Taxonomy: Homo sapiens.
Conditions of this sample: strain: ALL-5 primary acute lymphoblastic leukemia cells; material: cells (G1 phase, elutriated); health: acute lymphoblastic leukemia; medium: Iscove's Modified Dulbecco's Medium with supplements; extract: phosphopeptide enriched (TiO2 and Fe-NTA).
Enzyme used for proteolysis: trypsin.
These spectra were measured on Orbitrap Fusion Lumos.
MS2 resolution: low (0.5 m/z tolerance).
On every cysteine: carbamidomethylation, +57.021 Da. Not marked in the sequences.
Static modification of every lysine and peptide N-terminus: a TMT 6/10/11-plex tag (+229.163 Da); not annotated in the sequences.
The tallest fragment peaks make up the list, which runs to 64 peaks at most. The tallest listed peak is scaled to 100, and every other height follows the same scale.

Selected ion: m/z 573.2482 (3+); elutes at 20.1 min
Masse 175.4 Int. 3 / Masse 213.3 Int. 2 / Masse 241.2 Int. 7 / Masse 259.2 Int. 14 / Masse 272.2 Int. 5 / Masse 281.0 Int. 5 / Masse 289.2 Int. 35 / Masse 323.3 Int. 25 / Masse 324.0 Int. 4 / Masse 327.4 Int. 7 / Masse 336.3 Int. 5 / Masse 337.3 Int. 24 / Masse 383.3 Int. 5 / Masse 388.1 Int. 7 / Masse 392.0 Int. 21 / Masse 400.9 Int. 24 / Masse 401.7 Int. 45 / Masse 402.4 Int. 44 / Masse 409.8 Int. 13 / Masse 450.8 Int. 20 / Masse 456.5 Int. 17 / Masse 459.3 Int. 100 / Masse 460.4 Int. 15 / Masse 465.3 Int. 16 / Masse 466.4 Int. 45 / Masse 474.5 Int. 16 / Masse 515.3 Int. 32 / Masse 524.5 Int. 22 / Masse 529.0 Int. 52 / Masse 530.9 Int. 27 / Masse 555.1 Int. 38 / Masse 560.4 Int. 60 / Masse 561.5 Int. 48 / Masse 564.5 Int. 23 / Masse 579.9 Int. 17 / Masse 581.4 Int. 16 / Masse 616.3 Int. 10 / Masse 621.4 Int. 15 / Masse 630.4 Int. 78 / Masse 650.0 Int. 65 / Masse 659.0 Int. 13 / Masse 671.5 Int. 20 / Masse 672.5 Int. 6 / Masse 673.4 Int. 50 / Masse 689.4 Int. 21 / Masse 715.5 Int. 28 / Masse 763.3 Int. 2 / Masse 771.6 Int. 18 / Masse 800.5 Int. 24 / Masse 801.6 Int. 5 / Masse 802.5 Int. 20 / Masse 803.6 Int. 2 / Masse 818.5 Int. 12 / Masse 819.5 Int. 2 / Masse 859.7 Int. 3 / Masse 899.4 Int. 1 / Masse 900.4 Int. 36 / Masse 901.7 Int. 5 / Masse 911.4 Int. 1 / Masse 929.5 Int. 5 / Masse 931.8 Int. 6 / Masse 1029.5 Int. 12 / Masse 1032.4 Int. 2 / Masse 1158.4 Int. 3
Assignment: CDS(ph)VEEETGINR (99%)
Theoretical neutral mass: 1716.7229 Da; Explained intensity: 65%; Bonds covered: 8 of 11; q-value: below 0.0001; Protein match: 3-hydroxy-3-methylglutaryl-coenzyme A reductase (HMGCR, P04035); Position in protein: 382-393; Organism: Homo sapiens; Measured neutral mass: 1716.723 Da
Peak labels: 175.4 y1 | 272.2 y2-NH3 | 281.0 y5^2+ | 289.2 y2 | 336.3 y6-H2O^2+ | 400.9 y7-H2O^2+ | 402.4 y3 | 409.8 y7^2+ | 450.8 b5^2+ | 459.3 y4 | 460.4 y4 iso1 | 465.3 y8-H2O^2+ | 466.4 b6-H3PO4^2+ | 474.5 y8^2+ | 515.3 b6^2+ | 530.9 b7-H3PO4^2+ | 560.4 y5 | 579.9 b7^2+ | 581.4 b8-H3PO4^2+ | 621.4 b8-H2O^2+ | 630.4 b8^2+ | 650.0 b9-H2O^2+ | 659.0 b9^2+ | 673.4 b4-H3PO4 | 689.4 y6 | 715.5 b10^2+ | 763.3 b11-H2O^2+ | 802.5 b5-H3PO4 | 803.6 b5-H3PO4 iso1 | 818.5 y7 | 819.5 y7 iso1 | 900.4 b5 | 929.5 y8-H2O | 1029.5 b6 or y9-NH3 | 1158.4 b7